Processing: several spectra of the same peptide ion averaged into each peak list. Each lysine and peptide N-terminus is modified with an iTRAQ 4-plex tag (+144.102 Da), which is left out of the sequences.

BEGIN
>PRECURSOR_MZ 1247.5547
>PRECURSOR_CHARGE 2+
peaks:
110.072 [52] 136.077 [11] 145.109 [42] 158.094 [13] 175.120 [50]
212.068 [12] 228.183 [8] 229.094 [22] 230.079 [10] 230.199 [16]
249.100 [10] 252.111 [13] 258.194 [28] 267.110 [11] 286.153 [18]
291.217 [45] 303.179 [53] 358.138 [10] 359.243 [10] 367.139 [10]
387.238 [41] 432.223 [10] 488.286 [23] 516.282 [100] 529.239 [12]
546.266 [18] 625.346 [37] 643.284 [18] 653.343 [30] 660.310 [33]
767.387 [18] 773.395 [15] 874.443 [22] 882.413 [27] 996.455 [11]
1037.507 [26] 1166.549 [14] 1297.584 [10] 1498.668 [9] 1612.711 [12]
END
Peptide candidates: {"LEEHNDNSNMEYTINNEQR": "99%"}
Formula: C98[13C]3H156N31[15N]O40S
Calculated monoisotopic mass: 2493.0948 Da
Matched intensity: 93%
Cleavages seen: 17 of 18
Residues the ladder does not order: S8-N9
Peak assignments:
175.120: y1
303.179: y2
432.223: y3
546.266: y4
660.310: y5
773.395: y6
874.443: y7
1037.507: y8
1166.549: y9
1297.584: y10
1498.668: y12
1612.711: y13
258.194: b1
387.238: b2
516.282: b3
653.343: b4
767.387: b5
882.413: b6
996.455: b7
158.094: y1-NH3
286.153: y2-NH3
529.239: y4-NH3
643.284: y5-NH3
230.199: a1
359.243: a2
488.286: a3
625.346: a4
229.094: internal-NN
230.079: internal-ND
249.100: internal-EH-H2O
252.111: internal-HN
267.110: internal-EH
358.138: internal-NNE
367.139: internal-HND
110.072: imm H
136.077: imm Y
145.109: whole tag

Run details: Material from Plasmodium falciparum was analysed. MS/MS fragmentation: HCD.